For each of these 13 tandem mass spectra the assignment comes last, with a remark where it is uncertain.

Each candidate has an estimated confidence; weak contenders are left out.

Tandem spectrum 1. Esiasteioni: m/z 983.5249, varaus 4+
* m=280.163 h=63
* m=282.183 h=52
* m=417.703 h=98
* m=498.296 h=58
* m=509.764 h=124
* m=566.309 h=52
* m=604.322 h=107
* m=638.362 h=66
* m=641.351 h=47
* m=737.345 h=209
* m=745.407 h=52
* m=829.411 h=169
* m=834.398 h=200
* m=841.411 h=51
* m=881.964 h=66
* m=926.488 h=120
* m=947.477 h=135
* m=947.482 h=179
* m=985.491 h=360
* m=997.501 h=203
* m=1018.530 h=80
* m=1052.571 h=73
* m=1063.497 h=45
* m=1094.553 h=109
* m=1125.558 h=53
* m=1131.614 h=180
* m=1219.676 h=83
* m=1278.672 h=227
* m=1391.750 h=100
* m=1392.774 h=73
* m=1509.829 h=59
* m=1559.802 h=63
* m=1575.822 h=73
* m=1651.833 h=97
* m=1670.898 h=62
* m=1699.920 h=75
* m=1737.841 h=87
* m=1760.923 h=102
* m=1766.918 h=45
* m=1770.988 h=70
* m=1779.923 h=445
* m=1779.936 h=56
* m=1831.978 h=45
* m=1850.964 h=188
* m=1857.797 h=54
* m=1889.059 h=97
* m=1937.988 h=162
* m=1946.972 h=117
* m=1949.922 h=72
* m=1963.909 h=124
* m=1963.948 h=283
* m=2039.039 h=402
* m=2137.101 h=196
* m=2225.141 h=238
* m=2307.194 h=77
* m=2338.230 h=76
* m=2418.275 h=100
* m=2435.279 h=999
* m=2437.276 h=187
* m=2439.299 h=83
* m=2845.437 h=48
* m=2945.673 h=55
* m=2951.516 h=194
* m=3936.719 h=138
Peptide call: IFPPESSAPAPLALPLSVTSAPTAVNSSAPADK[Carbamidomethyl]PLSNMK
Conf.: very low, 15%
Next best: IFPPESSAPAPLALPLSVTSAPTAVNSSAPADKPLSNM[Carbamidomethyl]K - very low, 10%; IFPPESSAPAPLALPLSVTSAPTAVNSSAPAD[Carbamidomethyl]KPLSNMK - very low, 5%
Annotation for the first candidate: b8 at 829.411, b10 at 997.501, b11 at 1094.553, b13 at 1278.672, b14 at 1391.750, b19 at 1889.059, y19-H2O at 1937.988, y22-H2O at 2225.141

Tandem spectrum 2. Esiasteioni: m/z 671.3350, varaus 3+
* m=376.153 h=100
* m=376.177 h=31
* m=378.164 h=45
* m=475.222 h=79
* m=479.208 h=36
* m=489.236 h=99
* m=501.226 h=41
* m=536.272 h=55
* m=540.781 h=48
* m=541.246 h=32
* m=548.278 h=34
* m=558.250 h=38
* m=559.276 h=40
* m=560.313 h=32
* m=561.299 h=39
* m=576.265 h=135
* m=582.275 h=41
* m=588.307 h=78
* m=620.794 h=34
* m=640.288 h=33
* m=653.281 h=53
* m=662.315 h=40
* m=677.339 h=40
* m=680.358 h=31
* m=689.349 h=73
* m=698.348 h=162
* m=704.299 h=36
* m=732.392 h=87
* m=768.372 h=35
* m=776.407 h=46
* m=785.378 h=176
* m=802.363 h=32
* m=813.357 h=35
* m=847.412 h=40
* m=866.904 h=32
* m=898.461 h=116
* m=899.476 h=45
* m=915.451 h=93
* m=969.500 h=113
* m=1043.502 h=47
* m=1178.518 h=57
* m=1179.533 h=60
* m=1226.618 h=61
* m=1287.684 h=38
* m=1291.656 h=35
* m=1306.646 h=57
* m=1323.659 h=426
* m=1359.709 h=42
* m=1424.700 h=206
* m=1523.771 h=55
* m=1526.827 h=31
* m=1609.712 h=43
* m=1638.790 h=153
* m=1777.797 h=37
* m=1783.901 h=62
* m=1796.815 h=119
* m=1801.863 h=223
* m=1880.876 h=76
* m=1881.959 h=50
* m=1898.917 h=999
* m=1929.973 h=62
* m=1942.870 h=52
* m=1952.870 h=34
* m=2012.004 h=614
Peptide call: LPYDVTPEQALSHE[Carbamidomethyl]EVK
Conf.: very low, 25%
Next best: LPYDVTPEQALSHEE[Carbamidomethyl]VK - very low, 25%; LPYDVTPEQALSH[Carbamidomethyl]EEVK - very low, 20%
Annotation for the first candidate: int(PYD) at 376.153, int(YDV) at 378.164, int(PYDV) at 475.222, b4 at 489.236, y4 at 561.299, int(PYDVT) at 576.265, b5 at 588.307, b6 at 689.349, y5 at 698.348, y6 at 785.378, y7 at 898.461, b8 at 915.451, y8 at 969.500, b9 at 1043.502, y10 at 1226.618, y11-NH3 at 1306.646, y11 at 1323.659, y12 at 1424.700, y13 at 1523.771, y14 at 1638.790, y15 at 1801.863, y16-H2O at 1880.876, y16 at 1898.917, precursor at 2012.004

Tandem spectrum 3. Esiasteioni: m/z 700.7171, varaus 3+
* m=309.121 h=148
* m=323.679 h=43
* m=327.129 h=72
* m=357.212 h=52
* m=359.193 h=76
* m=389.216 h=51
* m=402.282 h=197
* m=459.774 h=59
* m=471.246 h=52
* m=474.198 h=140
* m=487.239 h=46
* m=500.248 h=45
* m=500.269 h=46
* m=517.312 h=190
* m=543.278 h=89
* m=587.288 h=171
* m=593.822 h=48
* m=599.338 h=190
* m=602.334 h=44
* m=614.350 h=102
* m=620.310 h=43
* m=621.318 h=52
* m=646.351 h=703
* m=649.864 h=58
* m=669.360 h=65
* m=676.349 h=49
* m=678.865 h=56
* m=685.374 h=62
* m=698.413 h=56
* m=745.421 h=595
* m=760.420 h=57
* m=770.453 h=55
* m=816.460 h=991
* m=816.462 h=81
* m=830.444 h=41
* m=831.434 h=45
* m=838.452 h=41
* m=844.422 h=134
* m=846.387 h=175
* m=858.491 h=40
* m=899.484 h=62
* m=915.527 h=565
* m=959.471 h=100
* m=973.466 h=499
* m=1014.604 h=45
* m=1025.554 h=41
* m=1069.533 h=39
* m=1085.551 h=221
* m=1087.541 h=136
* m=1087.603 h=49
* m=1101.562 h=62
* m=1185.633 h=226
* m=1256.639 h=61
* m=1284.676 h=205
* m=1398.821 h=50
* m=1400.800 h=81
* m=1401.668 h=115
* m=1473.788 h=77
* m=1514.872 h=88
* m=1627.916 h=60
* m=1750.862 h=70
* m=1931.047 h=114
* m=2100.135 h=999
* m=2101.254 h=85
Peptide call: [Glu->pyro-Glu]-ESQFLKEELVVAVEDVRK
Conf.: medium, 75%
Annotation: b3-H2O at 309.121, y5²⁺ at 323.679, b3 at 327.129, int(QFL) at 389.216, y3 at 402.282, int(EELV) at 471.246, b4 at 474.198, b8²⁺ at 487.239, int(EDVR) at 500.248, int(LKEE) at 500.269, y4 at 517.312, b5 at 587.288, y5 at 646.351, b12-H2O²⁺ at 669.360, y6 at 745.421, y7 at 816.460, b7 at 844.422, b16²⁺ at 899.484, y8 at 915.527, b8 at 973.466, y9 at 1014.604, b9-NH3 at 1069.533, b10 at 1185.633, b11 at 1284.676, precursor at 2100.135

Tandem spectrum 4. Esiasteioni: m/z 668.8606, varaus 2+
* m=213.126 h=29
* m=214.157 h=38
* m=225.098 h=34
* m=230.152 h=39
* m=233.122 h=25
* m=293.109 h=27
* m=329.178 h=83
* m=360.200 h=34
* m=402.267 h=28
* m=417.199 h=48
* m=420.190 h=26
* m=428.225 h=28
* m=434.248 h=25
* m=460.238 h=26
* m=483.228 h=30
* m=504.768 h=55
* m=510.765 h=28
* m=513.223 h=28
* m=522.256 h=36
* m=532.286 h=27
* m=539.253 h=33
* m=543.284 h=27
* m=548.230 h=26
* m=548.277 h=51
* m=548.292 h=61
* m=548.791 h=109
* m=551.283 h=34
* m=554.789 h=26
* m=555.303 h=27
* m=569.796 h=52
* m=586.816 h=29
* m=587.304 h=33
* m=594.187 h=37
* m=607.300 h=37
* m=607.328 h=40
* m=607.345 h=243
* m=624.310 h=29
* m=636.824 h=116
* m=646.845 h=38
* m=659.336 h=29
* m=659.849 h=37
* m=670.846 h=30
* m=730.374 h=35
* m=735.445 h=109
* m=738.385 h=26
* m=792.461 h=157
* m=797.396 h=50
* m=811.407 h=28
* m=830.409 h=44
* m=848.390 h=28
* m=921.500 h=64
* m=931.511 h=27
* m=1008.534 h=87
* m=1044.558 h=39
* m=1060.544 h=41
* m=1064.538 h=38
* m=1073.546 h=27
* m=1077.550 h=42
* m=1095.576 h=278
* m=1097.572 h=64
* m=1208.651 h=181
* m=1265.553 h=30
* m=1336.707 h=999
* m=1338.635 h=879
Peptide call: [Carbamidomethyl]-ALSSEGKPYVTK
Conf.: fairly high, 85%
Annotation: a2 at 214.157, y2-H2O at 230.152, b3 at 329.178, int(LSSE) at 417.199, y9²⁺ at 504.768, y10²⁺ at 548.292, b11-NH3²⁺ at 587.304, y5 at 607.345, precursor-H2O²⁺ at 659.849, b7 at 730.374, y6 at 735.445, y7 at 792.461, y8 at 921.500, y9 at 1008.534, y10-H2O at 1077.550, y10 at 1095.576, y11 at 1208.651, precursor at 1336.707

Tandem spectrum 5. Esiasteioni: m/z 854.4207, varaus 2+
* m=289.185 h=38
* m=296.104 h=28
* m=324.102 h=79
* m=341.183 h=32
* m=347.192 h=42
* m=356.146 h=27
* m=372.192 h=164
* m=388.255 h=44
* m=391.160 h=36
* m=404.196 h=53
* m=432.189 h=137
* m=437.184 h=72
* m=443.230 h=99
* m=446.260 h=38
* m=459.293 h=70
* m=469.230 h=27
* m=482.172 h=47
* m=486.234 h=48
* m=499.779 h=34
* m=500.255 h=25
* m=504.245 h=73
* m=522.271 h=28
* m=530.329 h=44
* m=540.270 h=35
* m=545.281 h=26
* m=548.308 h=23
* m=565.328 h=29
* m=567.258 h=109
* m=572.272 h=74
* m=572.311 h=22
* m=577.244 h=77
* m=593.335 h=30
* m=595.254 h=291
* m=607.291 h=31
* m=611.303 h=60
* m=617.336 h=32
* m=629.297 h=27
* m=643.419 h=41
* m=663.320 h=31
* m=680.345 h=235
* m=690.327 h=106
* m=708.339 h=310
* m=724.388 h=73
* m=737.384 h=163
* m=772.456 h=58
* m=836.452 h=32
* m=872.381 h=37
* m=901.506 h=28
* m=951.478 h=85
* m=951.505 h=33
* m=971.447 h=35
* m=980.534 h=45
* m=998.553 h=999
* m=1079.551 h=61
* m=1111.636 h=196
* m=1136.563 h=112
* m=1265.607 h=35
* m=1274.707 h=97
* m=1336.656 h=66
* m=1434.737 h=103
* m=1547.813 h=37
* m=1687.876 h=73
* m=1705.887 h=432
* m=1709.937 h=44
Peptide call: [Glu->pyro-Glu]-EFLAEGQDVGSFVAEK
Conf.: medium, 75%
Annotation: y3 at 347.192, b3 at 372.192, b4 at 443.230, y4 at 446.260, y10²⁺ at 540.270, b5 at 572.272, y5 at 593.335, b6 at 629.297, y7 at 737.384, y8 at 836.452, b8 at 872.381, y9 at 951.478, b9 at 971.447, y10 at 1079.551, y11 at 1136.563, y12 at 1265.607, y13 at 1336.656

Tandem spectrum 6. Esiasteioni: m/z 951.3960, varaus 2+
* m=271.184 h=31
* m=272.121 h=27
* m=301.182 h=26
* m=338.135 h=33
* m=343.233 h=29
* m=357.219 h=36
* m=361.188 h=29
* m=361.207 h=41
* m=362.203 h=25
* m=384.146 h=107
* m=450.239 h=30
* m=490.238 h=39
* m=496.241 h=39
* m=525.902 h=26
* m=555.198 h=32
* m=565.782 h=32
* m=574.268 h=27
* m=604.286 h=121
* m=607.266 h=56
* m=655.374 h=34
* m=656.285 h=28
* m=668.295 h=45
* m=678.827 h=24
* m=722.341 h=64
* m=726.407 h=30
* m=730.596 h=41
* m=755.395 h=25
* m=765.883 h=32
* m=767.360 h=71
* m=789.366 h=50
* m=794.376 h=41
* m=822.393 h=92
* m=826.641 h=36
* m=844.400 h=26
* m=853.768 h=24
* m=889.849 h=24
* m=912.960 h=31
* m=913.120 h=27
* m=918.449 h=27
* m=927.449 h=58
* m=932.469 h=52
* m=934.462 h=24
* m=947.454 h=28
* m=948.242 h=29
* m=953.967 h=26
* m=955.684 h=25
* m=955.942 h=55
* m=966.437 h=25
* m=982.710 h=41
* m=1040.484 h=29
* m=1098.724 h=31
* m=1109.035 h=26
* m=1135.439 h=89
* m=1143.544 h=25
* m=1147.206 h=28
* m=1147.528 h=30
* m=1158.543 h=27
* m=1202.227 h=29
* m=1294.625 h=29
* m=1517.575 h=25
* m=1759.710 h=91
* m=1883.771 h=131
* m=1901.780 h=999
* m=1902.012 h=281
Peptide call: AAEIN[Ammonia-loss]GEVDDDDAGGEWR
Conf.: very low, 35%
Annotation: b3 at 272.121, y3 at 490.238, y5 at 604.286, b7 at 668.295, b8 at 767.360, y10 at 1135.439, y14 at 1517.575, y16 at 1759.710, precursor at 1901.780

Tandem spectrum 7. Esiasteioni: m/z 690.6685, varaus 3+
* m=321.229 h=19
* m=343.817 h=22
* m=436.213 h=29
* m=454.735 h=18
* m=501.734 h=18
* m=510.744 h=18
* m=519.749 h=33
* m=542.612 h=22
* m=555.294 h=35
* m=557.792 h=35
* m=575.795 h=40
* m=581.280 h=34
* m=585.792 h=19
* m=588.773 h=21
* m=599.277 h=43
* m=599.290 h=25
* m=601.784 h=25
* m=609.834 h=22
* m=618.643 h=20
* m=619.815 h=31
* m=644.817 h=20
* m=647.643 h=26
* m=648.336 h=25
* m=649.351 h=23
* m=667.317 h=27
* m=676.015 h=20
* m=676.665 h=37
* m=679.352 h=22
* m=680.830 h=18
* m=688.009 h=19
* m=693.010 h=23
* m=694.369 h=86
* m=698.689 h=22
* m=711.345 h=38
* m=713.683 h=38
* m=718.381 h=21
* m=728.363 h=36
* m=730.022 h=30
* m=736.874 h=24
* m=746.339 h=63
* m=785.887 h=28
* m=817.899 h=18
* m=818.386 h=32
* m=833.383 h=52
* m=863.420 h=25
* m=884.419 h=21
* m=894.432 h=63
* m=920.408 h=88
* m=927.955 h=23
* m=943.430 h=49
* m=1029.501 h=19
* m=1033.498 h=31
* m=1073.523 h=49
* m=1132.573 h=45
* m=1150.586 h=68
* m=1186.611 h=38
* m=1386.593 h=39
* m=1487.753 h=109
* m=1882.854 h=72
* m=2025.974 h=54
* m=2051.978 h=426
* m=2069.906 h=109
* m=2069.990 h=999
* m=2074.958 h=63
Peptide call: ESQTHKPQTLSSFYSSSR
Conf.: high, 99%
Annotation: y4 at 436.213, b9-NH3²⁺ at 510.744, b10²⁺ at 575.795, y5 at 599.277, y16³⁺ at 618.643, b6 at 711.345, y6 at 746.339, b14²⁺ at 817.899, y7 at 833.383, y15²⁺ at 863.420, y8 at 920.408, y9 at 1033.498, b10-H2O at 1132.573, b10 at 1150.586, y13 at 1487.753, precursor at 2069.990

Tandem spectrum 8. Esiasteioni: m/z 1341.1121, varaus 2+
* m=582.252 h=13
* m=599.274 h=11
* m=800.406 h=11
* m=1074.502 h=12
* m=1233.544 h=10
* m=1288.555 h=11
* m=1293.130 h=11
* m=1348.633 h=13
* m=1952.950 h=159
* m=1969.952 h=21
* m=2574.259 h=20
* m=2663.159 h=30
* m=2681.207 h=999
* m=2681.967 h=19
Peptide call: QSPQSASLTFGEGTESPGGQSC[Propionamide]QQAK
Conf.: very low, 35%
Annotation: b6-NH3 at 582.252, b6 at 599.274, y10 at 1074.502, y24²⁺ at 1233.544, precursor at 2681.207

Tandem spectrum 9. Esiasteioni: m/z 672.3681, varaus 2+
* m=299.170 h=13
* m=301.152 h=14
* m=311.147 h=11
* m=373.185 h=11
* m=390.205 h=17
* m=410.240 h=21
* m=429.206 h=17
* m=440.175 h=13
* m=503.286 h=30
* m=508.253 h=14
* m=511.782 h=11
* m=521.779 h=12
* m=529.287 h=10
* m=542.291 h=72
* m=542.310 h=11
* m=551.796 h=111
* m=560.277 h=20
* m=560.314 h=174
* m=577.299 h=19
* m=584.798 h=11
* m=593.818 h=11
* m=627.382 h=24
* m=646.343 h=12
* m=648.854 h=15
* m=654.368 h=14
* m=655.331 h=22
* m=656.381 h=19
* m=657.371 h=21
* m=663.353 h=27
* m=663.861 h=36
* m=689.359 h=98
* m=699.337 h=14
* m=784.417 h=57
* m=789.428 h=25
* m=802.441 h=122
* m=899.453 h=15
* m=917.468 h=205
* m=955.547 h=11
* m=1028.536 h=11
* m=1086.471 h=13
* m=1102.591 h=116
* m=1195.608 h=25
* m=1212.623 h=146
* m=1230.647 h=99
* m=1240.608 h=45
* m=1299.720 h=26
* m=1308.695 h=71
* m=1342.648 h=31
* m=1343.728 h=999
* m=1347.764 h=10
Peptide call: LQK[Carbamidomethyl]DLEGLSQR
Conf.: medium, 70%
Annotation: int(K[Carbamidomethyl]D) at 301.152, y3-NH3 at 373.185, y3 at 390.205, b3-NH3 at 410.240, int(QK[Carbamidomethyl]D) at 429.206, y4 at 503.286, b4 at 542.291, y5-H2O at 542.310, y9²⁺ at 551.796, y5 at 560.314, precursor-H2O²⁺ at 663.353, precursor-NH3²⁺ at 663.861, y6 at 689.359, b6 at 784.417, y7 at 802.441, y8-H2O at 899.453, y8 at 917.468, y9 at 1102.591, y10-H2O at 1212.623, y10 at 1230.647, precursor at 1343.728

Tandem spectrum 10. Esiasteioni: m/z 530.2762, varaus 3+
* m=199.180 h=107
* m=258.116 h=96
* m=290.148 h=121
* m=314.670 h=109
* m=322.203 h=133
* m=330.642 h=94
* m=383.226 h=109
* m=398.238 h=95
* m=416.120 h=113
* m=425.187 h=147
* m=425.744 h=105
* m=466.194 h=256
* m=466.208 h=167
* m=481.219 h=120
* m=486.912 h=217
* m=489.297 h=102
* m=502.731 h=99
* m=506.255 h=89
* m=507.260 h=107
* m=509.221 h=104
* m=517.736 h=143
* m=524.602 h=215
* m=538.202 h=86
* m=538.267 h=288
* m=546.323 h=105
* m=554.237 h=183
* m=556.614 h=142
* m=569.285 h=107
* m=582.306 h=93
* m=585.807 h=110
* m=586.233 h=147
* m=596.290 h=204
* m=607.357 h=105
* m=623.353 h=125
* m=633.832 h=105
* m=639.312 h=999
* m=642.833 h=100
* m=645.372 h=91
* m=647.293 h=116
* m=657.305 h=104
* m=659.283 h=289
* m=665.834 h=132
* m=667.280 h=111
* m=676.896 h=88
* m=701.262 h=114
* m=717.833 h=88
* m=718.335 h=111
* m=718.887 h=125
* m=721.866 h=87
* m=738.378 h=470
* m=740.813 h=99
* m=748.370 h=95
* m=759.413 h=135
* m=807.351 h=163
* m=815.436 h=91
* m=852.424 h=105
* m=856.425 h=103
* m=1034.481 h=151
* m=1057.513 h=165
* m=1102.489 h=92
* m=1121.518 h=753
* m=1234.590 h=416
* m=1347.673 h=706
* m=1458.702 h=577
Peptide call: LQLLSNLFH[Carbamidomethyl]GM[Oxidation]DK
Conf.: medium, 70%
Annotation: y5²⁺ at 330.642, y4 at 466.194, y8-NH3²⁺ at 509.221, y8²⁺ at 517.736, precursor-NH3³⁺ at 524.602, int(NLFH[Carbamidomethyl]) at 569.285, b10-NH3²⁺ at 582.306, y11-NH3²⁺ at 665.834, b12²⁺ at 721.866, y12²⁺ at 738.378, y6 at 807.351, y8 at 1034.481, y9-CH4SO at 1057.513, y9 at 1121.518, y10 at 1234.590, y11 at 1347.673, y12-NH3 at 1458.702

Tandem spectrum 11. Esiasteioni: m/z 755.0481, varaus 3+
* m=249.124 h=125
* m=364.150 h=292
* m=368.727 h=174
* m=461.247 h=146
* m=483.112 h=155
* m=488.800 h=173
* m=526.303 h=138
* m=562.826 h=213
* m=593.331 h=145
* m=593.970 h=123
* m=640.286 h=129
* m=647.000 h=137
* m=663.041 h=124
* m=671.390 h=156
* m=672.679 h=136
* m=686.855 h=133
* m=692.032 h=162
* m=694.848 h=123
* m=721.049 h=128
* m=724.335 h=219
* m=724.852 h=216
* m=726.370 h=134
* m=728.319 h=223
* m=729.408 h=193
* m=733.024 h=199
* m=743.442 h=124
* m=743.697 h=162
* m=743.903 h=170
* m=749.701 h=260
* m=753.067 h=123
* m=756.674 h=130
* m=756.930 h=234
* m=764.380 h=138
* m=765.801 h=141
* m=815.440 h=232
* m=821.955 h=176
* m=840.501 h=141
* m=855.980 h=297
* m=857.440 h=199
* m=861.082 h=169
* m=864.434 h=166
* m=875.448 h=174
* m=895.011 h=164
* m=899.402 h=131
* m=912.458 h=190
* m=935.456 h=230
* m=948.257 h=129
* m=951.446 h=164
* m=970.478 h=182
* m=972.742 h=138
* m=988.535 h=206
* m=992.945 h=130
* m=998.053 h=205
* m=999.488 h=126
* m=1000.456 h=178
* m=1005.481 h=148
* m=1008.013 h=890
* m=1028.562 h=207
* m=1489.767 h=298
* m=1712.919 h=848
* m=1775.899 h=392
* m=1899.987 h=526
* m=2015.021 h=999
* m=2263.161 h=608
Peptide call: not identified

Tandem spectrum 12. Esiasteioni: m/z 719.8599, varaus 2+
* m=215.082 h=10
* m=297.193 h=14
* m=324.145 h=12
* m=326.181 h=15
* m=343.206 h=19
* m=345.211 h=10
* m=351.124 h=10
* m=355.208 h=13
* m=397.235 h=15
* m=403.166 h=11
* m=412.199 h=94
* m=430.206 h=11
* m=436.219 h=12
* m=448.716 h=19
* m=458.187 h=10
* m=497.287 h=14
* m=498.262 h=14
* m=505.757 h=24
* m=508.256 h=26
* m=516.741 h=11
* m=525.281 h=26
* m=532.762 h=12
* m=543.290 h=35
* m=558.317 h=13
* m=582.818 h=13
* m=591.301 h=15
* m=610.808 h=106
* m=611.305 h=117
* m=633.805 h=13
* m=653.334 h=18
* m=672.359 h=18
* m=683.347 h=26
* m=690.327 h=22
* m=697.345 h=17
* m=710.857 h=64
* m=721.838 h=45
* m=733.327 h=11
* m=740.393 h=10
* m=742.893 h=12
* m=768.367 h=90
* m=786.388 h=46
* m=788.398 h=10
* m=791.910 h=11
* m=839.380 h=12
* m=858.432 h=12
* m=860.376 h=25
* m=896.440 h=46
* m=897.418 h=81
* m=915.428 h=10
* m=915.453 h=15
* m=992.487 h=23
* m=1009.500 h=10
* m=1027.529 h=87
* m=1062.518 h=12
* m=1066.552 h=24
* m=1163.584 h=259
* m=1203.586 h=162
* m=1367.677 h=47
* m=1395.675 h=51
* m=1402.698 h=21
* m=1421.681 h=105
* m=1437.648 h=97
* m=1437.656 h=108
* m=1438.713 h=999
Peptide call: AFGPGLQGGNAGS[Dehydrated]PAR
Conf.: medium, 70%
Annotation: y3-NH3 at 326.181, y3 at 343.206, b5-H2O at 412.199, b5 at 430.206, y10²⁺ at 448.716, b6-H2O at 525.281, b6 at 543.290, y14²⁺ at 610.808, y14²⁺ M+1 at 611.305, b7-H2O at 653.334, precursor-H2O²⁺ at 710.857, y9 at 768.367, y10 at 896.440, y11-NH3 at 992.487, y11 at 1009.500, y12 at 1066.552, y13 at 1163.584, y14-NH3 at 1203.586, y15 at 1367.677, precursor at 1438.713

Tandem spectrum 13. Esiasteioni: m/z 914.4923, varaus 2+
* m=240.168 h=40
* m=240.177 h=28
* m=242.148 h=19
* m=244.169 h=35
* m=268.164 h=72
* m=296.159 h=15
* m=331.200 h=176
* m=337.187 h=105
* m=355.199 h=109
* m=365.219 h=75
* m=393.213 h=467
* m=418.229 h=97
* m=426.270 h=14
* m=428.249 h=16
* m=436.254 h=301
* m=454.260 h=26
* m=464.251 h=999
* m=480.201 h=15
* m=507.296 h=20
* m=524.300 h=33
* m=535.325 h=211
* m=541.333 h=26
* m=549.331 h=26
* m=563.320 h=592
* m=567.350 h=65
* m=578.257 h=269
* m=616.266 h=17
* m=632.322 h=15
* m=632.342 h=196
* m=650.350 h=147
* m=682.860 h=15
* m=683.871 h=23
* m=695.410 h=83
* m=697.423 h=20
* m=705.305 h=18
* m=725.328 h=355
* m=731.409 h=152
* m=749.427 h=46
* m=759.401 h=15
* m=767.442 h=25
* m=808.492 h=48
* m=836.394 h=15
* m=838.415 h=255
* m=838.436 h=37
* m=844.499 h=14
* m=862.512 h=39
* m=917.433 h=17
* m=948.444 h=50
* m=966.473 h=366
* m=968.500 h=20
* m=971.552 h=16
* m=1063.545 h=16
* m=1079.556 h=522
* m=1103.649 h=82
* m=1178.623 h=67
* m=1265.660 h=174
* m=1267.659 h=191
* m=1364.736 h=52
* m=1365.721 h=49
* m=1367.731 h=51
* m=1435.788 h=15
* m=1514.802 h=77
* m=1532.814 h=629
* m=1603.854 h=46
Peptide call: [Glu->pyro-Glu]-ELAPAVSVLQLFC[Carbamidomethyl]SSPK
Conf.: medium, 75%
Annotation: int(LQ) at 242.148, y2 at 244.169, a3 at 268.164, b3 at 296.159, y3 at 331.200, int(PAVS) at 355.199, a4 at 365.219, b4 at 393.213, y4 at 418.229, int(SVLQ) at 428.249, a5 at 436.254, b5 at 464.251, a6 at 535.325, b6 at 563.320, int(PAVSVL) at 567.350, y5 at 578.257, b7-H2O at 632.342, b7 at 650.350, y12²⁺ at 682.860, y6 at 725.328, b8-H2O at 731.409, b8 at 749.427, y7 at 838.415, b9-H2O at 844.499, b9 at 862.512, y8 at 966.473, y9 at 1079.556, b11 at 1103.649, y10 at 1178.623, y11 at 1265.660, y12 at 1364.736, y14-H2O at 1514.802, y14 at 1532.814, y15 at 1603.854

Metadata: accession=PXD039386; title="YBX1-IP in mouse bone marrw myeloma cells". The sample analysed here came from Mus musculus. Proteins interacting with YBX1 were immunoprecipitated from total lysate of mouse bone marrow myeloma cells using a YBX1 antibody and identified by mass spectrometry. Cell lysis, YBX1 immunoprecipitation, SDS-PAGE, in-gel reduction (DTT), alkylation (iodoacetamide) and trypsin digestion, peptide extraction with acetonitrile/formic acid; LC-MS/MS on Q Exactive HF. The sample: material: bone marrow myeloma cells; treatment: immunoprecipitation with anti-YBX1 antibody; extract: YBX1 immunoprecipitate, in-gel trypsin digest. Cleavage enzyme: trypsin. Acquisition: CID on Q Exactive HF.